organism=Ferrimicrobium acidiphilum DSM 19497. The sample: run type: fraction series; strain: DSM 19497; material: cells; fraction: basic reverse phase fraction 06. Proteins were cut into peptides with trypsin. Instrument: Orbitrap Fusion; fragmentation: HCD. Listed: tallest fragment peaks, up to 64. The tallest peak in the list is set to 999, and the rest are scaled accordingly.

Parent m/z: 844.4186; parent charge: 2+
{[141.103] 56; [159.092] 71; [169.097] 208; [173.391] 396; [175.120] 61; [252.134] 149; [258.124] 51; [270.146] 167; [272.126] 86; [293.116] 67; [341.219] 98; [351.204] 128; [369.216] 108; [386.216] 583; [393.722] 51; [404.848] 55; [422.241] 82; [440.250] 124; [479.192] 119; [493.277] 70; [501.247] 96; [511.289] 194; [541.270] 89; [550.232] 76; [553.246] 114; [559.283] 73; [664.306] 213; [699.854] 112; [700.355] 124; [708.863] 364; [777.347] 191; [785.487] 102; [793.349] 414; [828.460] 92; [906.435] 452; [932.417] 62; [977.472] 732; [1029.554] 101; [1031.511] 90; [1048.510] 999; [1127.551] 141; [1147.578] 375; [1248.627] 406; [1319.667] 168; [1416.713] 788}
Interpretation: DGVPATVAAIEYDPNR
Estimated confidence: confident, 99%
Mods: none
Formula: C73H114N20O26
Precursor error: +0.8 ppm
Share of listed intensity explained: 77%
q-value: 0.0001
Species: Ferrimicrobium acidiphilum
Assignments: PA-CO internal = 141.103 | PA internal = 169.097 | y1+ = 175.120 | PAT-H2O internal = 252.134 | PAT internal = 270.146 | b3+ = 272.126 | EY internal = 293.116 | VPAT internal = 369.216 | y3+ = 386.216 | PATVA internal = 440.250 | y4+ = 501.247 | PATVAA internal = 511.289 | b6+ = 541.270 | y5+ = 664.306 | y13-H2O++ = 699.854 | y13-NH3++ = 700.355 | y13++ = 708.863 | y6+ = 793.349 | y7+ = 906.435 | y8+ = 977.472 | y9+ = 1048.510 | y10+ = 1147.578 | y11+ = 1248.627 | y12+ = 1319.667 | y13+ = 1416.713